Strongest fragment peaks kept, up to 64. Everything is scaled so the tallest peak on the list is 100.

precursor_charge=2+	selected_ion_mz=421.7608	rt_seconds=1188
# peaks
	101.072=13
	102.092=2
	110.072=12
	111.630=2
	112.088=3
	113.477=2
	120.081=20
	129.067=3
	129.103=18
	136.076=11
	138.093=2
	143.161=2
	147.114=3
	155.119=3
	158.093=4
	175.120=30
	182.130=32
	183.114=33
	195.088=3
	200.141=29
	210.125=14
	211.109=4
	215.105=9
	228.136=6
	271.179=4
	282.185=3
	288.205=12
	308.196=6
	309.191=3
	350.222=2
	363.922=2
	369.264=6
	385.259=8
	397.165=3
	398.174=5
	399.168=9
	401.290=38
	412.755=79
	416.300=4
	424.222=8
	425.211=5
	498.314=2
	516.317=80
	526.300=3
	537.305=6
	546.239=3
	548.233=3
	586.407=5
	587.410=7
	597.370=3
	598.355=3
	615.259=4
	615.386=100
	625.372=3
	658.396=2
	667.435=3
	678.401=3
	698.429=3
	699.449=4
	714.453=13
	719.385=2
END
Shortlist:
#1 QVVDLIR (confidence 99%)
Formula: C37H67N11O11
Theoretical neutral mass: 841.5022 Da
Mass error: +5.8 ppm
Matched intensity: 66%
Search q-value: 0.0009
Taxon: Acididesulfobacillus acetoxydans
Observed mass: 841.507 Da
Residues whose order the peaks leave open: none
Peak identities: 175.120 y1; 288.205 y2; 401.290 y3; 516.317 y4; 615.386 y5; 308.196 y5²⁺; 714.453 y6; 228.136 b2; 158.093 y1-NH3; 271.179 y2-NH3; 597.370 y5-H2O; 598.355 y5-NH3; 210.125 b2-H2O; 211.109 b2-NH3; 309.191 b3-H2O; 424.222 b4-H2O; 537.305 b5-H2O; 101.072 a1; 200.141 a2; 412.755 prec-H2O²⁺; 215.105 internal-VD; 112.088 Imm-R-NH3

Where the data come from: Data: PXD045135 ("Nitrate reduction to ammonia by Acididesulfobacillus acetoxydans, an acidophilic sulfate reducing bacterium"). Source organism: Acididesulfobacillus acetoxydans. Recorded for this sample: strain: DSM 29876; material: cells; medium: anoxic basal medium with glycerol and yeast extract; time: mid-exponential phase; treatment: sulfate as electron acceptor (20 mM sulfate). Digestion enzyme: trypsin. Acquired on Orbitrap Exploris 480 with HCD.